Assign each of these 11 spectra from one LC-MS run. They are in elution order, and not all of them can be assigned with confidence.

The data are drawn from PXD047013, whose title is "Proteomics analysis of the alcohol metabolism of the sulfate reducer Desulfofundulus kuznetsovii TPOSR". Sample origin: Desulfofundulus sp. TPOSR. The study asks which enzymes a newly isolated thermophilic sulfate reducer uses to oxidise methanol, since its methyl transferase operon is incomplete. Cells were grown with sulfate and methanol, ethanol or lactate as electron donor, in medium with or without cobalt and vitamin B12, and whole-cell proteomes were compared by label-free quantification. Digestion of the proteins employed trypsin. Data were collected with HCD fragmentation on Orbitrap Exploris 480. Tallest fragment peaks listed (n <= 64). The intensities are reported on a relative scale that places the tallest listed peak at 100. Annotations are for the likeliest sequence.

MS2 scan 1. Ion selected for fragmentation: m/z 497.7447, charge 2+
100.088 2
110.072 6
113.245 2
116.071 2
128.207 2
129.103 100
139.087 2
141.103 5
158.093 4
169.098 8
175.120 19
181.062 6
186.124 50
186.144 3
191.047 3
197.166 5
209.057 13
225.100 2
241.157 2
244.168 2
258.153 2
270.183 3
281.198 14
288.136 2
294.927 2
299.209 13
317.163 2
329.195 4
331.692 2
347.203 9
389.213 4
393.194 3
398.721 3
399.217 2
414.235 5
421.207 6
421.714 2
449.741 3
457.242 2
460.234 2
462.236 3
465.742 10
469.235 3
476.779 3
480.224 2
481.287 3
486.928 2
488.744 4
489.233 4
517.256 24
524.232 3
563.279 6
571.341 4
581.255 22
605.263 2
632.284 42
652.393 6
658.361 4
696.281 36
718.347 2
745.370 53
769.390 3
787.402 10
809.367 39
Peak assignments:
175.120,y1
393.194,y3
524.232,y4
581.255,y5
696.281,y6
809.367,y7
469.235,y8 2+
186.124,b2
299.209,b3
414.235,b4
158.093,y1-NH3
329.195,y3-CH4SO
460.234,y4-CH4SO
517.256,y5-CH4SO
632.284,y6-CH4SO
745.370,y7-CH4SO
169.098,b2-NH3
281.198,b3-H2O
488.744,prec-H2O 2+
489.233,prec-NH3 2+
Proposed peptide: GKLN[+0.9840]GMAM[+15.9949]R [strong]; else GKLN[+0.9840]GM[+15.9949]AMR [very weak]

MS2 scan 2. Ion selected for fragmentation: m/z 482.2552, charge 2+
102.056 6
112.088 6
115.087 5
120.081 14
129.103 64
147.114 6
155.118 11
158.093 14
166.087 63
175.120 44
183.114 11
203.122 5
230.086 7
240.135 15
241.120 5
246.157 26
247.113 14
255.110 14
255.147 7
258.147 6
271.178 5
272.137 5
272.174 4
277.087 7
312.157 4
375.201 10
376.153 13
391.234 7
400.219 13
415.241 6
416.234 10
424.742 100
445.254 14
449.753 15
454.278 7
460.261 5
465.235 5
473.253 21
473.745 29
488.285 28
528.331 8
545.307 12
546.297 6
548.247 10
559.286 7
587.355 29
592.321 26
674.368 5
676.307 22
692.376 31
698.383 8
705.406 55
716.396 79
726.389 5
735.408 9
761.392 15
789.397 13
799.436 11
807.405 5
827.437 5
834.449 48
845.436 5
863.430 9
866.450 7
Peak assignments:
175.120,y1
246.157,y2
375.201,y3
488.285,y4
587.355,y5
716.396,y6
863.430,y7
247.113,b2
376.153,b3
158.093,y1-NH3
698.383,y6-H2O
799.436,y7-CH4SO
183.114,b2-CH4SO
312.157,b3-CH4SO
449.753,prec-CH4SO 2+
102.056,imm. E
112.088,imm. R-NH3
Proposed peptide: VM[+15.9949]EVIEAR isolated at M+1 [very strong]

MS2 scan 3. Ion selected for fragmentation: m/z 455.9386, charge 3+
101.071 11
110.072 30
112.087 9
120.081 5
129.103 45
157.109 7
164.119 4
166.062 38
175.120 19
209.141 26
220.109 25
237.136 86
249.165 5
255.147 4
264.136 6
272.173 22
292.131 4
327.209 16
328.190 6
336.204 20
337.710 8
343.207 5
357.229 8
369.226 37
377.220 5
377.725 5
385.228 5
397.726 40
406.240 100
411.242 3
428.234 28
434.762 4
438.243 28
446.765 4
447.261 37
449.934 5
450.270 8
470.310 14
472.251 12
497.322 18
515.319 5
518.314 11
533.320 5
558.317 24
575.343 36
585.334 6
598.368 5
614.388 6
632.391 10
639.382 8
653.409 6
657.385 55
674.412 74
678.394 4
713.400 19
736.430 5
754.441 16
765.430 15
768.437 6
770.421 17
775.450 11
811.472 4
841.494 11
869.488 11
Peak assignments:
175.120,y1
272.173,y2
369.226,y3
497.322,y4
249.165,y4 2+
653.409,y6
327.209,y6 2+
768.437,y7
357.229,b3
470.310,b4
598.368,b5
713.400,b6
770.421,b7
869.488,b8
157.109,y1-H2O
255.147,y2-NH3
841.494,a8
449.934,prec-H2O 3+
450.270,prec-NH3 3+
101.071,imm. Q
112.087,imm. R-NH3
Proposed peptide: RSIIQDGVKPPR [very strong]

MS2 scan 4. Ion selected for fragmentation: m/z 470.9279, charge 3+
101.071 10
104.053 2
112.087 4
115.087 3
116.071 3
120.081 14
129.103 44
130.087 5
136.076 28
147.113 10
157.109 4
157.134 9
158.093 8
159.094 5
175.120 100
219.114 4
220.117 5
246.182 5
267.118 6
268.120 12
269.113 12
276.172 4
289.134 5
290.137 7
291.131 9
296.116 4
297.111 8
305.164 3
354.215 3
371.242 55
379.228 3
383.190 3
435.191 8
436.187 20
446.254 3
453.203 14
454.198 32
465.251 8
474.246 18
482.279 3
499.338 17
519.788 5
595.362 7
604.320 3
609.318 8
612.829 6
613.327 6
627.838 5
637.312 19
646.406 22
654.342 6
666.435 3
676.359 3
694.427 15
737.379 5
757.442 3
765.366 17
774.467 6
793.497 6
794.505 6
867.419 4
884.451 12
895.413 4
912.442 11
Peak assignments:
175.120,y1
371.242,y3
499.338,y4
646.406,y5
774.467,y6
627.838,y10 2+
474.246,b4
637.312,b5
765.366,b6
383.190,b6 2+
912.442,b7
157.109,y1-H2O
158.093,y1-NH3
354.215,y3-NH3
757.442,y6-NH3
379.228,y6-NH3 2+
895.413,b7-NH3
446.254,a4
609.318,a5
737.379,a6
884.451,a7
465.251,prec-NH3 3+
276.172,int(FK)
101.071,imm. Q
112.087,imm. R-NH3
120.081,imm. F
136.076,imm. Y
Proposed peptide: RPGYYQFKPVR [very strong]

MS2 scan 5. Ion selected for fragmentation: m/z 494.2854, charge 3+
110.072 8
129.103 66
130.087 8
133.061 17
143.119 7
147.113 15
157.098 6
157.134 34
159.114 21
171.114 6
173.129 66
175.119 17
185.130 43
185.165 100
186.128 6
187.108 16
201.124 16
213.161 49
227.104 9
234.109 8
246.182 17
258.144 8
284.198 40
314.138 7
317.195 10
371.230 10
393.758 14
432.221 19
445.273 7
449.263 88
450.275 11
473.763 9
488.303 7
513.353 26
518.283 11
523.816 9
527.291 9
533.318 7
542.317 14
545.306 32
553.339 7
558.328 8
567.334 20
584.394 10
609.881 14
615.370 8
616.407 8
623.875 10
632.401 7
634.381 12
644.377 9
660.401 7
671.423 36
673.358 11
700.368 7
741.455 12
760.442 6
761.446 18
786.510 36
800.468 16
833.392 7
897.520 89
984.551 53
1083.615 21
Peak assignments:
133.061,y1
234.109,y2
523.816,b10 2+
567.334,b11 2+
623.875,b12 2+
558.328,b11-H2O 2+
Proposed peptide: RGGRIPAPIQSLTN isolated at M+1 [weak]

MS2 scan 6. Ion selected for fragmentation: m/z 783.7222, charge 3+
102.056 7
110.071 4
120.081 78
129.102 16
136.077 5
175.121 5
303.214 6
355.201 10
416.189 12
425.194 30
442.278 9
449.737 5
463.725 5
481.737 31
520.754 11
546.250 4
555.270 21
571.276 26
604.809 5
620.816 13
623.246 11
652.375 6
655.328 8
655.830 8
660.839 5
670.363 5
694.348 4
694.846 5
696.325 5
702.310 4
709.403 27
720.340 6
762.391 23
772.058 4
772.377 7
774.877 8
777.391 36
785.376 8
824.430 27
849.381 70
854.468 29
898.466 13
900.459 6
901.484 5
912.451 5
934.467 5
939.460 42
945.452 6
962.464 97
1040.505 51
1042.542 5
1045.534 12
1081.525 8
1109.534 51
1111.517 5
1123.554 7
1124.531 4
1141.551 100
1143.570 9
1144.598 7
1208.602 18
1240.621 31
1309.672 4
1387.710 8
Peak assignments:
303.214,y2
652.375,y5
709.403,y6
355.201,y6 2+
824.430,y7
939.460,y8
1040.505,y9
520.754,y9 2+
1141.551,y10
571.276,y10 2+
1240.621,y11
620.816,y11 2+
694.348,y12 2+
720.340,b6
849.381,b7
425.194,b7 2+
962.464,b8
481.737,b8 2+
1109.534,b9
555.270,b9 2+
1208.602,b10
604.809,b10 2+
655.328,b11 2+
129.102,y1-H2O
1123.554,y10-H2O
1124.531,y10-NH3
785.376,b7-CH4SO
416.189,b7-H2O 2+
898.466,b8-CH4SO
1045.534,b9-CH4SO
1144.598,b10-CH4SO
934.467,a8
762.391,prec-CH4SO 3+
102.056,imm. E
120.081,imm. F
136.077,imm. Y
655.830,b11 2+ isotope
694.846,y12 2+ isotope
Proposed peptide: M[+15.9949]R[+14.0157]EVSSELFVTTDDGSYVRK [weak]; else M[+15.9949]RE[+14.0157]VSSELFVTTDDGSYVRK [weak]; else M[+15.9949]REVSSE[+14.0157]LFVTTDDGSYVRK [very weak]

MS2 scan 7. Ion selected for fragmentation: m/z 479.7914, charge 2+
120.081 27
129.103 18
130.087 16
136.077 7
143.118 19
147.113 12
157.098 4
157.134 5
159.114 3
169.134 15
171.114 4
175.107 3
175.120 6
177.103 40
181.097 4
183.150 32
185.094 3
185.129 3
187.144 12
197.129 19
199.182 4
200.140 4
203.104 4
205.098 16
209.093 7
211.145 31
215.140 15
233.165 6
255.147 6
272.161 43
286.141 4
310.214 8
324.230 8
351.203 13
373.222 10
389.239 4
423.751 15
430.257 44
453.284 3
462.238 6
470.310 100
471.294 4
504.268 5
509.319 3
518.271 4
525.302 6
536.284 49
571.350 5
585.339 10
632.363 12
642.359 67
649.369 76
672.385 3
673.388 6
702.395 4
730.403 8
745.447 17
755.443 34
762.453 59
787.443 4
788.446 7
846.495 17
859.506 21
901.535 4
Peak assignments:
175.120,y1
373.222,y3
536.284,y4
649.369,y5
762.453,y6
859.506,y7
430.257,y7 2+
197.129,b2
310.214,b3
255.147,y2-NH3
518.271,y4-H2O
169.134,a2
324.230,int(PLI)
136.077,imm. Y
Proposed peptide: VPLIYTPR [very strong]

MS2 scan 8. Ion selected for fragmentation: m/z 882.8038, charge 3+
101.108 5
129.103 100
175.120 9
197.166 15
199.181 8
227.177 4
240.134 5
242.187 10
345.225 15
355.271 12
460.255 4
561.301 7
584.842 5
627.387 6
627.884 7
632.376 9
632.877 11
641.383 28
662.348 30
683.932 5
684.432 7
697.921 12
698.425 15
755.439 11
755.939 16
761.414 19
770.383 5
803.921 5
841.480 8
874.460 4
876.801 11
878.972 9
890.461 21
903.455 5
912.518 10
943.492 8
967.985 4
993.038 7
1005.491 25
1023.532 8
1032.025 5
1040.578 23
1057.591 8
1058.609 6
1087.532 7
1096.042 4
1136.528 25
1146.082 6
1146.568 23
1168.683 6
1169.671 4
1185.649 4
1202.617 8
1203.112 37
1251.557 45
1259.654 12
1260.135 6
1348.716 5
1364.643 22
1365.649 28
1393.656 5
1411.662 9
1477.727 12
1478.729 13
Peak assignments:
175.120,y1
345.225,y3
460.255,y4
561.301,y5
662.348,y6
761.414,y7
890.461,y8
1005.491,y9
1136.528,y10
1251.557,y11
1364.643,y12
1477.727,y13
1202.617,y21 2+
242.187,b2
355.271,b3
841.480,b7
912.518,b8
1040.578,b9
1168.683,b10
584.842,b10 2+
641.383,b11 2+
697.921,b12 2+
755.439,b13 2+
632.376,b11-H2O 2+
101.108,a1
876.801,prec-NH3 3+
199.181,int(IL-CO)
227.177,int(IL)
632.877,b11-H2O 2+ isotope
698.425,b12 2+ isotope
755.939,b13 2+ isotope
1203.112,y21 2+ isotope
1365.649,y12 isotope
1478.729,y13 isotope
Proposed peptide: KILTQQEAQKLIDMDEVTTDAVR isolated at M+1 [strong]; else KILTQQEAQKLIDMDEVTSEAVR isolated at M+1 [very weak]

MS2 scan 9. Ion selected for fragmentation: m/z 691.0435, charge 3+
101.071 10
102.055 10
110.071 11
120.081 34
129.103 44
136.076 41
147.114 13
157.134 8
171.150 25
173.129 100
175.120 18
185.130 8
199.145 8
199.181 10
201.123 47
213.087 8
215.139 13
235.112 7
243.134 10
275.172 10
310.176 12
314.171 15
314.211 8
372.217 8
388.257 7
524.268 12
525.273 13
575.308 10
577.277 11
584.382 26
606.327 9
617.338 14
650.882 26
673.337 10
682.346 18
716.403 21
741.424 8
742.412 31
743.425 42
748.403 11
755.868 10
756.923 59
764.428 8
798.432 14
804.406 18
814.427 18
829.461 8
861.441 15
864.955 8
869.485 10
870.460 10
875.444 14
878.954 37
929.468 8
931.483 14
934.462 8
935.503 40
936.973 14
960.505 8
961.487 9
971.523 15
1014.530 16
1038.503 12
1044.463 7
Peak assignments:
147.114,y1
275.172,y2
388.257,y3
584.382,y5
650.882,y10 2+
756.923,y12 2+
814.427,y13 2+
878.954,y14 2+
935.503,y15 2+
201.123,b2
314.211,b3
129.103,y1-H2O
748.403,y12-NH3 2+
173.129,a2
213.087,int(DP)
215.139,int(LE-CO)
243.134,int(LE)
101.071,imm. Q
102.055,imm. E
110.071,imm. H
120.081,imm. F
136.076,imm. Y
Proposed peptide: SLLEDPDYRLFHPVIQK isolated at M+1 [very strong]

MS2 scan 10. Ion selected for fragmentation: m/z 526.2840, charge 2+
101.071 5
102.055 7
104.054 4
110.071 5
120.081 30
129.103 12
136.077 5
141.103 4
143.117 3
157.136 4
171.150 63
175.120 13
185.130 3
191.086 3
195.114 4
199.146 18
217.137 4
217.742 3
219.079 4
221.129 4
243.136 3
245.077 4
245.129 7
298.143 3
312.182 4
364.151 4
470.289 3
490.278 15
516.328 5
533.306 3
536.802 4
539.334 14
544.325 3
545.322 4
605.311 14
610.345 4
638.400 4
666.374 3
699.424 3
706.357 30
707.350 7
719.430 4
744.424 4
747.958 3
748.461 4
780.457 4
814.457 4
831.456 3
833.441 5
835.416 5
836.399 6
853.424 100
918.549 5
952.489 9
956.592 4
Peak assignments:
175.120,y1
490.278,y3
605.311,y4
706.357,y5
853.424,y6
952.489,y7
199.146,b2
835.416,y6-H2O
836.399,y6-NH3
171.150,a2
364.151,int(FTD)
120.081,imm. F
Proposed peptide: VVFTDIW[+15.9949]R [moderate]

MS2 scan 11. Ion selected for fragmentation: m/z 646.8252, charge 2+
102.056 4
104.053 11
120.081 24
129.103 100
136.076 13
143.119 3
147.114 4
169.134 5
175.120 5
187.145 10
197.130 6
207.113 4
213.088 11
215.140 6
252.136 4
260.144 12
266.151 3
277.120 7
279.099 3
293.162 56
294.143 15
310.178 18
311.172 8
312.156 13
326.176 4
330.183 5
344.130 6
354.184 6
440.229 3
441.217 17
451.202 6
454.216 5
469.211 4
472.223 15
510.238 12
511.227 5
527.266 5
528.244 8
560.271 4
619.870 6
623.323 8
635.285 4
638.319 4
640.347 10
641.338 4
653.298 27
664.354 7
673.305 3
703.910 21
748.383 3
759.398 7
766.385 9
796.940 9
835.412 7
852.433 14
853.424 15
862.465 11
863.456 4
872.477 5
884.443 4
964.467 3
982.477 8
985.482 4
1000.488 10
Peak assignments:
310.178,y2
441.217,y3
653.298,y5
766.385,y6
835.412,y7
982.477,y8
311.172,b3
527.266,b5
640.347,b6
852.433,b8
635.285,y5-H2O
748.383,y6-H2O
964.467,y8-H2O
293.162,b3-H2O
294.143,b3-NH3
440.229,b4-H2O
510.238,b5-NH3
623.323,b6-NH3
638.319,prec-NH3 2+
169.134,int(PV-CO)
197.130,int(PV)
213.088,int(PD)
260.144,int(MK)
330.183,int(FS[-18.0106]L)
344.130,int(PDM)
472.223,int(PDMK)
104.053,imm. M
120.081,imm. F
136.076,imm. Y
Proposed peptide: NPVFS[-18.0106]LPDMKY [weak]